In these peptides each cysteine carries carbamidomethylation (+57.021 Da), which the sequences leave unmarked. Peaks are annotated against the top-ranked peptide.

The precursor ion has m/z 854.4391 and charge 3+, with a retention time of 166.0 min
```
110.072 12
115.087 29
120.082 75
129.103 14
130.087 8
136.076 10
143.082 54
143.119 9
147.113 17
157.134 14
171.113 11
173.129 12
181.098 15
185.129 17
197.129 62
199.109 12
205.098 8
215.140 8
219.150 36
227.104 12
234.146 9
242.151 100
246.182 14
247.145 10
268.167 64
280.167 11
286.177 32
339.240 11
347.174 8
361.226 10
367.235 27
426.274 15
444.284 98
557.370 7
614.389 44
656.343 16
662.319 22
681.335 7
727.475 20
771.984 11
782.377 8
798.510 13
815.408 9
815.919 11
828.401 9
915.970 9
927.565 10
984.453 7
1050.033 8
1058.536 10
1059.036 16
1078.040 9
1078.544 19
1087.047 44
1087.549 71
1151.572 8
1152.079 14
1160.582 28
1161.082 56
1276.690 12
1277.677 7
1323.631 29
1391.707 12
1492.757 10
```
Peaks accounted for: 147.11 y1; 246.18 y2; 444.28 y4; 557.37 y5; 614.39 y6; 727.48 y7; 798.51 y8; 1276.69 y12; 1391.71 y13; 1492.76 y14; 815.41 y15^2; 1058.54 y20^2; 1087.05 y21^2; 1160.58 y22^2; 143.08 b2; 242.15 b3; 129.10 y1-H2O; 130.09 y1-NH3; 426.27 y4-H2O; 1078.04 y21-H2O^2; 1151.57 y22-H2O^2; 1152.08 y22-NH3^2; 115.09 a2; 143.12 internal AV-CO; 157.13 internal AL-CO; 171.11 internal AV; 181.10 internal PT-H2O; 185.13 internal AL; 199.11 internal PT; 205.10 internal FG; 219.15 internal VF-CO; 247.15 internal VF; 268.17 internal GLP; 110.07 Imm-H; 120.08 Imm-F; 1059.04 y20^2 isotope; 1078.54 y21-H2O^2 isotope; 1087.55 y21^2 isotope; 1161.08 y22^2 isotope
Candidate peptides: {"AAVFGGTQSLHTN[+0.9840]SFDEALGLPTVK": 0.99}
PTMs: deamidation on N13; Molecular formula: C114H177N29O38; Calculated mass: 2560.2809 Da; Share of listed intensity explained: 74%; Protein match: Methylmalonyl-CoA mutase, mitochondrial (MMUT, P22033); Organism: Homo sapiens; Observed mass: 2560.295 Da

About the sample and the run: Biological source: Homo sapiens. Sample details: method: Q Exactive, LC-MS/MS. For these spectra the fragmentation method was HCD.